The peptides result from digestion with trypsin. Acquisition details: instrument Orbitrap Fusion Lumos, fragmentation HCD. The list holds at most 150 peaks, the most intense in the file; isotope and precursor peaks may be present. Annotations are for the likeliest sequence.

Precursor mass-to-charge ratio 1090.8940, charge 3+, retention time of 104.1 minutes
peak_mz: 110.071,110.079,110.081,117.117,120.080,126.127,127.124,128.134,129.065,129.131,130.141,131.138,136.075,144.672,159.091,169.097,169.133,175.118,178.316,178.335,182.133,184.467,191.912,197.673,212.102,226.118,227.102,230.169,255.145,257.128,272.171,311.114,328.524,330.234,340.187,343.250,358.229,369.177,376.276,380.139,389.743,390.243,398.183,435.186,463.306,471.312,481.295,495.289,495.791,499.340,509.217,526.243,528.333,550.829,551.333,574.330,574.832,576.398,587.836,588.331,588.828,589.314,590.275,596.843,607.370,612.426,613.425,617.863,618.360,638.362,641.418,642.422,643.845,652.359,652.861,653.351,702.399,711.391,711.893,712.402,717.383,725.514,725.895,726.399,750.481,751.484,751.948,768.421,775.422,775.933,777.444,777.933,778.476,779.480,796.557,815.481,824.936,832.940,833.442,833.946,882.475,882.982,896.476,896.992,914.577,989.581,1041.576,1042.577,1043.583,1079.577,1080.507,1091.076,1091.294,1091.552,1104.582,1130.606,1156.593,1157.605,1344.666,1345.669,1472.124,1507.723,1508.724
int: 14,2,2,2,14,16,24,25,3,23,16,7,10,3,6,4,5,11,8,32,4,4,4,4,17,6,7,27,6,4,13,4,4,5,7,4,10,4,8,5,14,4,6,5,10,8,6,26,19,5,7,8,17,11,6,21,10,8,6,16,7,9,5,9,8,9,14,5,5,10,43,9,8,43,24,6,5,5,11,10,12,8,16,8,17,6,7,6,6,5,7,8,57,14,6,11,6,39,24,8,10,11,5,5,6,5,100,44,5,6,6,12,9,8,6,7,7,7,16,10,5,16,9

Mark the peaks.
110.071 imm H; 120.080 imm F; 126.127 reporter; 127.124 reporter; 128.134 reporter; 129.131 reporter; 130.141 reporter; 131.138 reporter; 136.075 imm Y; 159.091 imm W; 175.118 y1; 212.102 PN internal; 227.102 PE internal; 230.169 cleaved tag; 255.145 y2-NH3; 272.171 y2; 330.234 a1; 340.187 PEL internal; 358.229 b1; 389.743 b5++; 390.243 b5++ iso1; 398.183 PNW internal; 435.186 DVYG internal; 471.312 b2; 495.289 b7++; 495.791 b7++ iso1; 526.243 PNWQ internal; 528.333 b3; 588.331 b8++; 588.828 b8++ iso1; 589.314 y5; 613.425 a4; 641.418 b4; 642.422 b4 iso1; 643.845 b9-NH3++; 652.359 b9++; 652.861 b9++ iso1; 702.399 y6; 717.383 b10-NH3++; 725.895 b10++; 726.399 b10++ iso1; 750.481 a5; 751.484 a5 iso1; 775.422 b11++; 778.476 b5; 779.480 b5 iso1; 815.481 y7; 832.940 b12++; 833.442 b12++ iso1; 833.946 b12++ iso2; 882.475 b13++; 882.982 b13++ iso1; 989.581 b7; 1041.576 y9; 1042.577 y9 iso1; 1043.583 y9 iso2; 1156.593 y10; 1157.605 y10 iso1; 1344.666 y12; 1345.669 y12 iso1; 1507.723 y13; 1508.724 y13 iso1

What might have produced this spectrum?
[+229.1629]-QLGLHPNWQFVDVYGMDPELLSMVPR
How sure: high

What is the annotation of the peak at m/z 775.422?
The peak at m/z 775.422 is assigned to b11++, which represents the first 11 residues (QLGLHPNWQFV), charge 2+.

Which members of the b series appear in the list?
b1, b2, b3, b4, b5, b7, b8, b9, b10, b11, b12 and b13.

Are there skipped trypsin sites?
No.